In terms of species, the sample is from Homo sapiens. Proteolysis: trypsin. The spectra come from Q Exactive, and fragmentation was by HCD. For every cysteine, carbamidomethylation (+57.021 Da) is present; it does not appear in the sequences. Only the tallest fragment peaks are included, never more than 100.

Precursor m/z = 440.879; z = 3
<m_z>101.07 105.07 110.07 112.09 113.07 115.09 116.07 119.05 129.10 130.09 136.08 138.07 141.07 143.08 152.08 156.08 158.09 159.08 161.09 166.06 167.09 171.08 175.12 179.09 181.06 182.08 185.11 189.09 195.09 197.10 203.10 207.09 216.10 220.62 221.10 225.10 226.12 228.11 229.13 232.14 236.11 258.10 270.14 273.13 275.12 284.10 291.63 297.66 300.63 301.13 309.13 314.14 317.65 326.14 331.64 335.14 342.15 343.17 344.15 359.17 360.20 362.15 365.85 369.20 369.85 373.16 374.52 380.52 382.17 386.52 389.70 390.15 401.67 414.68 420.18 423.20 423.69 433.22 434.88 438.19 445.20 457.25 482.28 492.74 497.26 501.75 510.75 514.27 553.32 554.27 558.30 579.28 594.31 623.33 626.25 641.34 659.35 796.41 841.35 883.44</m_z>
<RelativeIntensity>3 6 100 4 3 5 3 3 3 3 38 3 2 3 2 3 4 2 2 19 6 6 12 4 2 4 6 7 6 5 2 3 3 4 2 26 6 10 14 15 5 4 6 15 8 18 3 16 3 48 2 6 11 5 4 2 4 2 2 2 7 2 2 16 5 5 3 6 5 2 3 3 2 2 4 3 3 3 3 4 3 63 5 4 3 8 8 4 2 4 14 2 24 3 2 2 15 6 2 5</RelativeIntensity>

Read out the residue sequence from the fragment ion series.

Precursor at m/z 440.879 and 3+, hence neutral mass 1319.615 Da.

Series: y; read from: C-terminus; start: water plus a proton (19.018):
y1 175.12: +156.10 = R
y2 232.14: +57.02 = G
y3 360.20: +128.06 = Q
y4 457.25: +97.05 = P
y5 558.30: +101.05 = T
y6 659.35: +101.05 = T
y7 796.41: +137.06 = H
y8 883.44: +87.03 = S
Delta mass, final y ion to intact peptide (MH+): 437.18 = an unassigned stretch

b series (read from the N-terminus; start 1.007, a proton):
b2 301.13: +300.12 = a gap consistent with H + Y, or N + W
b3 438.19: +137.06 = H

That gives {300.12}HSHTTPQGR; these steps do not settle the rest.

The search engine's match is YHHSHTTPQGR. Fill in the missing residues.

YH accounts for the 300.12 gap (calc. 300.122).
Peptide mass: 1319.612 Da (calculated).

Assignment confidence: 99%
Explained peaks: 101.07 imm. Q, 110.07 imm. H, 112.09 imm. R-NH3, 136.08 imm. Y, 158.09 y1-NH3, 175.12 y1, 197.10 HS-CO internal, 203.10 TT internal, 207.09 HS-H2O internal, 225.10 HS internal, 226.12 PQ internal, 229.13 y4++, 232.14 y2, 273.13 a2, 275.12 HH internal, 301.13 b2, 331.64 b5++, 343.17 y3-NH3, 344.15 HHS-H2O internal, 360.20 y3, 362.15 HHS internal, 373.16 b6-H2O++, 382.17 b6++, 386.52 y10+++, 389.70 y7-H2O++, 420.18 b3-H2O, 423.69 b7-H2O++, 433.22 y8-H2O++, 434.88 p-H2O+++, 438.19 b3, 457.25 y4, 501.75 y9-H2O++, 510.75 y9++, 558.30 y5, 579.28 y10++, 641.34 y6-H2O, 659.35 y6, 796.41 y7, 883.44 y8